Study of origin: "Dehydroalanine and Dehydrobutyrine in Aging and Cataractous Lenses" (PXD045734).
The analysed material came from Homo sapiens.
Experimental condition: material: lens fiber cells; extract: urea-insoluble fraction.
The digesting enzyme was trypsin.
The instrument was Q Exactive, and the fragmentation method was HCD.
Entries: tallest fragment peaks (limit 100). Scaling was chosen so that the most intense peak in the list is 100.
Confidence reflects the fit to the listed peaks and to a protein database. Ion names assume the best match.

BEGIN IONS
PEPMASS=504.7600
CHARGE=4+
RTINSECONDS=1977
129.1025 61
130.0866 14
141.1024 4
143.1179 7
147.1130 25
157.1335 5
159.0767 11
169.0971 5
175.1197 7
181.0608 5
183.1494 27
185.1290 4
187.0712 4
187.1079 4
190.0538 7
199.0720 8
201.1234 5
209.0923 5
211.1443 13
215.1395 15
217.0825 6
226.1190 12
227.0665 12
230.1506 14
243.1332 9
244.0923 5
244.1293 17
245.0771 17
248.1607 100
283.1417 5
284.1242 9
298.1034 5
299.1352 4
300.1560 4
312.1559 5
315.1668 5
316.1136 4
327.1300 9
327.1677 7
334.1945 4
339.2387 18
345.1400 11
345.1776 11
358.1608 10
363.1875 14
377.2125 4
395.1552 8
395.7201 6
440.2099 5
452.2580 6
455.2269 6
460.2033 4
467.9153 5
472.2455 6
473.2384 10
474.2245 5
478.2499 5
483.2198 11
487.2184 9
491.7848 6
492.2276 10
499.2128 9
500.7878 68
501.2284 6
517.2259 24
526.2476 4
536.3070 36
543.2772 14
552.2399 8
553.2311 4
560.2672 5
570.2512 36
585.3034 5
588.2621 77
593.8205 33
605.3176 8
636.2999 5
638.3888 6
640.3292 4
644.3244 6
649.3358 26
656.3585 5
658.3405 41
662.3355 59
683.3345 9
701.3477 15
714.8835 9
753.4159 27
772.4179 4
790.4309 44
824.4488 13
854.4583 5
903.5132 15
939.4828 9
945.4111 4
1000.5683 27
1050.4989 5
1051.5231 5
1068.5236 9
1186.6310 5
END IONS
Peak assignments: 147.11 y1 +K, 248.16 y2 +T, 363.19 y3 +D, 492.23 y4 +E, 605.32 y5 +L, 662.34 y6 +G, 790.43 y7 +K, 395.72 y7++, 903.51 y8 +L, 452.26 y8++, 1000.57 y9 +P, 500.79 y9++, 334.19 y9+++, 536.31 y10++ +A, 1186.63 y11 +D, 593.82 y11++, 658.34 y12++ +E, 714.88 y13++ +L, 244.13 b2 +DK, 345.18 b3 +T, 460.20 b4 +N(deam), 517.23 b5 +G, 588.26 b6 +A, 701.35 b7 +L, 945.41 b9 +ED, 129.10 y1-H2O, 130.09 y1-NH3, 230.15 y2-H2O, 474.22 y4-H2O, 644.32 y6-H2O, 772.42 y7-H2O, 491.78 y9-H2O++, 585.30 y11-NH3++, 649.34 y12-H2O++, 226.12 b2-H2O, 327.17 b3-H2O, 499.21 b5-H2O, 570.25 b6-H2O, 683.33 b7-H2O, 560.27 a6, 141.10 internal AP-CO, 157.13 internal AL-CO, 159.08 internal DA-CO, 169.10 internal AP, 183.15 internal PL-CO, 185.13 internal AL, 187.07 internal DA, 199.07 internal TN(deam)-H2O, 211.14 internal PL, 215.14 internal LE-CO, 217.08 internal TN(deam), 227.07 internal ED-H2O, 243.13 internal LE, 244.09 internal N(deam)GA, 245.08 internal ED, 284.12 internal DAP, 298.10 internal EDA-H2O, 300.16 internal GLE, 316.11 internal EDA, 339.24 internal PLK, 345.14 internal TN(deam)GA, 358.16 internal LED, 638.39 internal PLKGLE
Candidates: {"DKTN(deam)GALEDAPLKGLEDTK": "firm"}
Modified residues: deamidation on N4 | Formula: C85H142N22O34 | Intensity explained: 81% | Backbone bonds with an ion: 17 of 18 | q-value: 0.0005 | Protein match: Filensin (BFSP1, Q12934) | Precursor neutral mass: 2015.011 Da